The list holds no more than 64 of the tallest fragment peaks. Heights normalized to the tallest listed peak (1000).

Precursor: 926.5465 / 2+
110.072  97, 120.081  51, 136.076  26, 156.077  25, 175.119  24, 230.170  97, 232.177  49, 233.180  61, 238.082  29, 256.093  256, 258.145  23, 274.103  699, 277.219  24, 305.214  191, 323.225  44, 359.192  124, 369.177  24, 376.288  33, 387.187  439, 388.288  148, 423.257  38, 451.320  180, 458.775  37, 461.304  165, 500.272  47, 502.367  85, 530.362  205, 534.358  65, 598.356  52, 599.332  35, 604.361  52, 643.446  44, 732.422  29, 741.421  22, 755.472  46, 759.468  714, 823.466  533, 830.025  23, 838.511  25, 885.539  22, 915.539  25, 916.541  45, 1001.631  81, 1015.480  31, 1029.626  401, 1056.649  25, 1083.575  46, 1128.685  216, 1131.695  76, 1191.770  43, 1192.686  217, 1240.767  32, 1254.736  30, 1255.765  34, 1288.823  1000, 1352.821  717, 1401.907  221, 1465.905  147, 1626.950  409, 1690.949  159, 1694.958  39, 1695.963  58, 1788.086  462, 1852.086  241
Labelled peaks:
y1 +K[+304.2071]	451.32
y2 +M[+15.9949]	598.36
y4 +PQ	823.47
y5 +K[+304.2071]	1255.77
y6 +P	1352.82
y7 +L	1465.91
b3 +[+42.0106]-SSG	274.10
b4 +L	387.19
b5 +L	500.27
b7 +PK[+304.2071]	1029.63
b9 +PQ	1254.74
y2-CH4SO	534.36
y4-CH4SO	759.47
y5-CH4SO	1191.77
y6-CH4SO	1288.82
y7-CH4SO	1401.91
b3-H2O	256.09
b4-H2O	369.18
a4	359.19
a7	1001.63
p	1852.09
int(SGL)	258.15
int(LPK[+304.2071])	643.45
int(PK[+304.2071]PQ)	755.47
tag ion	305.21
Peptide call: [+42.0106]-SSGLLPK[+304.2071]PQM[+15.9949]K[+304.2071]
Estimated probability: 0.99
Elemental formula: C70[13C]14H144N16[15N]4O23S
Calculated monoisotopic mass: 1851.0785 Da
Matched intensity: 66%
Bond coverage: 7 of 10
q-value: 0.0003
Protein match: Cytochrome c oxidase subunit 6C (LOC103051260, A0A9F2NID4)
Residues: 2-12
Measured neutral mass: 1851.078 Da
Residues the ladder does not order: S1-G3, P8-Q9

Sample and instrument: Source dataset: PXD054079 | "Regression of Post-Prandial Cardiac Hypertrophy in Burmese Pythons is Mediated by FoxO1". Origin (species): Python bivittatus. For digestion, trypsin was used. The mass spectrometer used for acquisition was Q Exactive HF-X. Note that fragments of known charge are reported as if singly charged.